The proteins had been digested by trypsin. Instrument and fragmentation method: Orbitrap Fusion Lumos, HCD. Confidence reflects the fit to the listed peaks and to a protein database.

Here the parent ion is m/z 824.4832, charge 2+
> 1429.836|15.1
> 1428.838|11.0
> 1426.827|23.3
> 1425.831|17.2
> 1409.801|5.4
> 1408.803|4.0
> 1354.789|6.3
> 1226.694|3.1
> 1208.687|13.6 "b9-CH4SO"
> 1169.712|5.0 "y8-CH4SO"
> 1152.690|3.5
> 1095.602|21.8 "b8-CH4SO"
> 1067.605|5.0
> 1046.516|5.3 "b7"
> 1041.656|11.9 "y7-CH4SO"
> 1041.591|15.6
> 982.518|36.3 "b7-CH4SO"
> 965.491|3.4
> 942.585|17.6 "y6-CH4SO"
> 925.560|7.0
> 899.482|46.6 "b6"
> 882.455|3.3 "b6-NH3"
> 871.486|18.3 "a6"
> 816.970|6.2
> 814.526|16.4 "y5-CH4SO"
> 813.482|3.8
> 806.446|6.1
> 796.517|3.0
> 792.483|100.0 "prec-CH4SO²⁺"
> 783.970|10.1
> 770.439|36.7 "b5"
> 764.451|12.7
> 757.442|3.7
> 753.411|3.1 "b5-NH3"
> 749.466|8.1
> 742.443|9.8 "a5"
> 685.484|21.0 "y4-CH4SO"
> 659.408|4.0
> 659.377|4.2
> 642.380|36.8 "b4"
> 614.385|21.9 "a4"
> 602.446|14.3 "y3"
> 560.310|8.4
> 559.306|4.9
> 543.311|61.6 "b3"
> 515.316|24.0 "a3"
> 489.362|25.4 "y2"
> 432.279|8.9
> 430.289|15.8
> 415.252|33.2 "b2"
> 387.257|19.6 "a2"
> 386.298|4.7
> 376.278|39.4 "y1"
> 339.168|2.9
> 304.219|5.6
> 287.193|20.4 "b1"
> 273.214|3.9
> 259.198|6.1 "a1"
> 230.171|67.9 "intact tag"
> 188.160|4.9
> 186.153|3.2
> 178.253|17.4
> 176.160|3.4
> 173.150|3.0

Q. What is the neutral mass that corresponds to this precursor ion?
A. (m/z − 1.00728) × 2 = 1646.952 Da.

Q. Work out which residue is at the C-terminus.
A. Lysine (K).

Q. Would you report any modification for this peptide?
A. Yes. Modification entry: a TMT 6/10/11-plex tag on the N-terminus, oxidation on M7 and a TMT 6/10/11-plex tag on K10.

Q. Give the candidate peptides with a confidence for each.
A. [TMT6plex]-GQQVQEM[Oxidation]ILK[TMT6plex], 99%

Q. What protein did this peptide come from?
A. Peptidase M16 domain protein (Dhaf_3667, B8FQZ7), residues 222 to 231.